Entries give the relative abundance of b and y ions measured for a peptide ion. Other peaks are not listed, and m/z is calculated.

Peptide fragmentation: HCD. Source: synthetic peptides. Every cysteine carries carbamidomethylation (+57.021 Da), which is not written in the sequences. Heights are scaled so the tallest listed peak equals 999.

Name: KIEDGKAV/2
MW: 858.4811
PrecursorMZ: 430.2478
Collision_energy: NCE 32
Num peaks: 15
118.086 389 y(1)
189.123 427 y(2)
242.186 157 b(2)
317.218 133 y(3)
336.190 59 b(6)++
371.229 117 b(3)
371.708 215 b(7)++
374.240 287 y(4)
486.256 164 b(4)
489.267 203 y(5)
543.277 209 b(5)
618.309 572 y(6)
671.372 274 b(6)
731.393 999 y(7)
742.409 87 b(7)

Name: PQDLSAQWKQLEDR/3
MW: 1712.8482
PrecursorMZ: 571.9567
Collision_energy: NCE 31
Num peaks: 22
175.119 351 y(1)
226.119 375 b(2)
290.146 241 y(2)
341.146 250 b(3)
394.717 107 y(6)++
419.188 111 y(3)
454.230 158 b(4)
487.756 122 y(7)++
532.273 259 y(4)
541.262 110 b(5)
551.786 63 y(8)++
587.304 131 y(9)++
612.299 82 b(6)
630.820 278 y(10)++
660.331 560 y(5)
687.362 280 y(11)++
740.357 102 b(7)
744.876 999 y(12)++
788.426 274 y(6)
808.905 476 y(13)++
974.505 239 y(7)
1260.633 50 y(10)

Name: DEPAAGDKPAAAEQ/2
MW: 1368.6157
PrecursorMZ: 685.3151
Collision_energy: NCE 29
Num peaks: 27
147.076 289 y(1)
245.077 266 b(2)
276.119 85 y(2)
342.130 135 b(3)
347.156 41 y(3)
413.167 161 b(4)
418.193 17 y(4)
484.204 184 b(5)
489.230 6 y(5)
512.241 14 b(11)++
547.759 36 b(12)++
563.280 999 y(12)++
586.283 123 y(6)
612.281 55 b(13)++
627.802 18 y(13)++
656.252 17 b(7)
714.378 54 y(7)
784.347 12 b(8)
829.405 49 y(8)
886.427 316 y(9)
952.437 27 b(10)
957.464 278 y(10)
1023.474 49 b(11)
1028.501 101 y(11)
1094.511 77 b(12)
1125.553 146 y(12)
1223.554 119 b(13)

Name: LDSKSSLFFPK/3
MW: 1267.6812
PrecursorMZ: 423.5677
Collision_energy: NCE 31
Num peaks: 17
147.113 180 y(1)
229.118 105 b(2)
244.166 999 y(2)
269.655 21 y(4)++
391.234 244 y(3)
477.276 101 y(8)++
513.269 18 b(9)++
520.792 194 y(9)++
531.277 22 b(5)
538.302 186 y(4)
578.306 350 y(10)++
618.309 67 b(6)
651.386 48 y(5)
731.393 34 b(7)
738.419 115 y(6)
825.451 452 y(7)
953.545 35 y(8)

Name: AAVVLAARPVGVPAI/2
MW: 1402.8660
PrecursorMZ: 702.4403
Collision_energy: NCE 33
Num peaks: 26
132.102 17 y(1)
143.081 52 b(2)
203.139 90 y(2)
242.150 386 b(3)
300.192 999 y(3)
341.218 151 b(4)
376.742 11 b(8)++
399.260 9 y(4)
454.302 63 b(5)
456.282 5 y(5)
503.314 6 b(11)++
525.340 41 b(6)
596.377 12 b(7)
652.403 44 y(7)
752.478 160 b(8)
808.504 78 y(8)
849.531 5 b(9)
879.541 193 y(9)
948.599 49 b(10)
950.578 348 y(10)
1005.620 139 b(11)
1063.662 312 y(11)
1104.689 822 b(12)
1162.731 104 y(12)
1261.799 8 y(13)
1272.779 17 b(14)

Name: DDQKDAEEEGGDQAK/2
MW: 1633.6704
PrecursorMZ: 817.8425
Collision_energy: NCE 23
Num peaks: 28
147.113 59 y(1)
218.150 52 y(2)
231.061 23 b(2)
346.208 189 y(3)
359.120 119 b(3)
461.235 18 y(4)
487.215 58 b(4)
518.257 32 y(5)
575.278 157 y(6)
602.242 122 b(5)
638.786 118 y(12)++
673.279 82 b(6)
702.815 999 y(13)++
704.321 98 y(7)
709.271 15 b(13)++
744.790 37 b(14)++
760.329 332 y(14)++
802.321 104 b(7)
833.364 144 y(8)
931.364 49 b(8)
962.406 76 y(9)
1033.443 91 y(10)
1060.406 53 b(9)
1117.428 6 b(10)
1148.470 171 y(11)
1289.476 70 b(12)
1417.535 6 b(13)
1488.572 20 b(14)

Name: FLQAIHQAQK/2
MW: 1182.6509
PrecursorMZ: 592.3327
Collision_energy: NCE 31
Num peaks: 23
147.113 224 y(1)
261.160 413 b(2)
275.171 81 y(2)
306.167 50 y(5)++
346.208 181 y(3)
362.709 42 y(6)++
389.218 367 b(3)
398.227 51 y(7)++
455.251 14 b(8)++
460.255 315 b(4)
462.257 385 y(8)++
474.267 270 y(4)
518.799 407 y(9)++
573.340 55 b(5)
611.326 830 y(5)
710.398 103 b(6)
724.410 477 y(6)
795.447 999 y(7)
838.457 100 b(7)
909.494 169 b(8)
923.506 769 y(8)
1036.590 63 y(9)
1037.553 143 b(9)

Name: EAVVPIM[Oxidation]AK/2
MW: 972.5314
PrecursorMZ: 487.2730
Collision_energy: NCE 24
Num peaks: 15
147.113 2 y(1)
201.087 135 b(2)
218.150 4 y(2)
288.165 115 y(5)++
300.155 174 b(3)
337.699 39 y(6)++
365.185 20 y(3)
387.233 3 y(7)++
399.224 37 b(4)
422.752 2 y(8)++
478.269 14 y(4)
575.322 999 y(5)
674.391 180 y(6)
773.459 85 y(7)
844.496 5 y(8)

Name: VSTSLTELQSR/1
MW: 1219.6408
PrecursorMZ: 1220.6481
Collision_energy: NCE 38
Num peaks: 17
175.119 999 y(1)
187.108 293 b(2)
262.151 330 y(2)
288.155 48 b(3)
375.187 149 b(4)
390.210 232 y(3)
488.271 104 b(5)
503.294 948 y(4)
589.319 74 b(6)
632.336 224 y(5)
718.362 121 b(7)
733.384 113 y(6)
831.446 55 b(8)
846.468 103 y(7)
933.500 98 y(8)
1034.548 64 y(9)
1121.580 41 y(10)

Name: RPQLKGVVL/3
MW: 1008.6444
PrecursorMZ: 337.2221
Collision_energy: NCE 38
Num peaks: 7
132.102 999 y(1)
191.614 102 b(3)++
254.161 271 b(2)
382.220 211 b(3)
495.304 454 b(4)
623.399 417 b(5)
680.420 235 b(6)

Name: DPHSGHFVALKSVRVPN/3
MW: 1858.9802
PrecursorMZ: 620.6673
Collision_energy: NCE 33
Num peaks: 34
133.061 244 y(1)
213.087 79 b(2)
230.114 237 y(2)
316.133 41 b(6)++
329.182 29 y(3)
350.146 113 b(3)
389.667 218 b(7)++
400.243 213 y(7)++
437.178 15 b(4)
439.201 147 b(8)++
456.785 59 y(8)++
474.720 208 b(9)++
485.283 85 y(4)
492.303 162 y(9)++
541.838 64 y(10)++
584.352 162 y(5)
595.309 25 b(11)++
615.372 49 y(11)++
631.258 110 b(6)
671.383 999 y(6)
683.901 61 y(12)++
712.412 208 y(13)++
755.928 767 y(14)++
778.327 60 b(7)
799.478 523 y(7)
815.944 75 b(15)++
824.458 265 y(15)++
877.395 29 b(8)
912.562 193 y(8)
948.432 49 b(9)
983.600 322 y(9)
1061.516 33 b(10)
1082.668 69 y(10)
1229.736 31 y(11)